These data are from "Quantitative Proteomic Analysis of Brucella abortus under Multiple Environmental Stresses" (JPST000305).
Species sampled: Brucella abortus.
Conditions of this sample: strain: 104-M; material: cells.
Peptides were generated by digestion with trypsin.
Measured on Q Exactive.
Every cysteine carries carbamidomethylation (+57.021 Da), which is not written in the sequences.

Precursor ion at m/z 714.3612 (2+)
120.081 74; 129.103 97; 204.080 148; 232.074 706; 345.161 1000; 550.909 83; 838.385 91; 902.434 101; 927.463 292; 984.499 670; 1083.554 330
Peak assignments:
927.463  y9
984.499  y10 +G
1083.554  y11 +V
232.074  b2 +CA
345.161  b3 +L
129.103  y1-H2O
204.080  a2
120.081  Imm-F
Putative peptide: CALVGPDGAGHFVK
Confidence: 90%
Theoretical neutral mass: 1426.7027 Da | Bonds covered: 4 of 13 | From protein: 6-phosphogluconate dehydrogenase, decarboxylating (gnd, Q579X5) | Location: 171-184 | Protein's organism: Brucella abortus | Specificity: one end was not made by the enzyme